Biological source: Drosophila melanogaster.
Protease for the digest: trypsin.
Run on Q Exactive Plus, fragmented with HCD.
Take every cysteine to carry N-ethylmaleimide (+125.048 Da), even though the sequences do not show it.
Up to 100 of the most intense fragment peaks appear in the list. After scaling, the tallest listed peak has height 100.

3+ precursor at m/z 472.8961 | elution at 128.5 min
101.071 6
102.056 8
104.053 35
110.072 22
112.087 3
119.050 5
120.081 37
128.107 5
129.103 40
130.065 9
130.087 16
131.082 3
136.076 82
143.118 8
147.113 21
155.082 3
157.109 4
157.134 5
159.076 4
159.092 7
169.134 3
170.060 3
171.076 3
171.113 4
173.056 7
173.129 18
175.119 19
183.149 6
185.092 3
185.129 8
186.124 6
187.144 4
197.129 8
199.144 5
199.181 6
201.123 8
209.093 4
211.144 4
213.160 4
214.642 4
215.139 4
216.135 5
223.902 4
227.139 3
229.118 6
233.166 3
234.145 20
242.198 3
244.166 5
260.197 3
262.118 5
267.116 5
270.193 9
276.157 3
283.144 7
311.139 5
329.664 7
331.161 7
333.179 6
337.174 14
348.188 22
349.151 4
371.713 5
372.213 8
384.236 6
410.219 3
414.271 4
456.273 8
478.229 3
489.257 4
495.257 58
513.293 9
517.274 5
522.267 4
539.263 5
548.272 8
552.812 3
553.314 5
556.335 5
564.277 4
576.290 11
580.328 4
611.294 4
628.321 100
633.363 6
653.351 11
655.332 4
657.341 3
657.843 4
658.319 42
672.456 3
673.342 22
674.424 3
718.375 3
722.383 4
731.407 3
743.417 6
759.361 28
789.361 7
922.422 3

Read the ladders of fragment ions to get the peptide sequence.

The neutral mass is 1415.666 Da for the 3+ precursor at m/z 472.8961.

y ladder (C-terminus first), start = water + proton (19.018):
y1 147.113: +128.095 = K
y2 234.145: +87.032 = S
y3 348.188: +114.043 = N
y4 495.257: +147.069 = F
y5 658.319: +163.062 = Y
y6 789.361: +131.042 = M
From the last y ion up to MH+: 627.31 = residues not identified by this step

b ladder as read from the N-terminus, with a proton (1.007) as the base:
b2 270.193: +269.186 = a gap that could be L/I + R
b3 456.273: +186.080 = W
b4 513.293: +57.020 = G
b5 628.321: +115.028 = D
b6 759.361: +131.040 = M
b7 922.422: +163.061 = Y

Together the steps give [269.186 Da]WGDMYFNSK, with each open stretch written as its mass.

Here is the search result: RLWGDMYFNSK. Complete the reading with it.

269.186: RL, 269.185 by calculation
Calculated mass 1415.666 Da; observed 1415.666 Da.

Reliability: 99%
Peak annotations: 104.053 imm. M, 112.087 imm. R-NH3, 120.081 imm. F, 129.103 y1-H2O, 130.087 y1-NH3, 136.076 imm. Y, 147.113 y1, 159.092 imm. W, 173.056 internal GD, 216.135 y2-H2O, 234.145 y2, 242.198 a2, 262.118 internal FN, 270.193 b2, 283.144 internal YF-CO, 311.139 internal YF, 329.664 y5²⁺, 331.161 y3-NH3, 348.188 y3, 349.151 internal FNS, 456.273 b3, 478.229 y4-NH3, 495.257 y4, 513.293 b4, 611.294 b5-NH3, 628.321 b5, 658.319 y5, 759.361 b6, 789.361 y6, 922.422 b7